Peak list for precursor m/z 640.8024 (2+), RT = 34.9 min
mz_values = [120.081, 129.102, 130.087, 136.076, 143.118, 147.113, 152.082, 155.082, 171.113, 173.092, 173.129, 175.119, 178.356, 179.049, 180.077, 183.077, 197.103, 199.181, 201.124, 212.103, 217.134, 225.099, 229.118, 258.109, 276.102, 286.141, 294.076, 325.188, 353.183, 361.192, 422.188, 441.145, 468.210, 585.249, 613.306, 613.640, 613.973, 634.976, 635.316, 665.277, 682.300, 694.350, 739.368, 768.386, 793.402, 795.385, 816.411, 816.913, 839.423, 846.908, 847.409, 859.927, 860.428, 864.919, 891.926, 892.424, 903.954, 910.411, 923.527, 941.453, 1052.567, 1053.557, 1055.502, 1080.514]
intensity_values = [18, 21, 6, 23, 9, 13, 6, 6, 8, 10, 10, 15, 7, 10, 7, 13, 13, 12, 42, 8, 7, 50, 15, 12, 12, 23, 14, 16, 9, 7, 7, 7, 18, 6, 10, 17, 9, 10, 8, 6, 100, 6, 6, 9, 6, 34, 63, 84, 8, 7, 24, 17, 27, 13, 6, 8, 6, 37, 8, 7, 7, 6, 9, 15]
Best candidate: EAGIDLPYSC(cam)R
Match confidence: about even
Other contenders: EAGLDLPYSC(cam)R [about even]
These differ only by I and L, which have the same mass.
Annotated peaks, assuming the first: immonium Y 136.076, a2+ 173.092, y1+ 175.119, b2-H2O+ 183.077, b3+ 258.109, int GID 286.141, b4-H2O+ 353.183, y3+ 422.188, b5-H2O+ 468.210, y4+ 585.249, y5-NH3+ 665.277, y5+ 682.300, y6+ 795.385, y7+ 910.411, y9+ 1080.514

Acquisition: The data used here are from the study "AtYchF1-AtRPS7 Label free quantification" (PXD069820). The material is from Arabidopsis thaliana. Conditions of this sample: material: whole seedlings; time: 11 days old. Protein cleavage by trypsin. Setup: Orbitrap Fusion Lumos, HCD.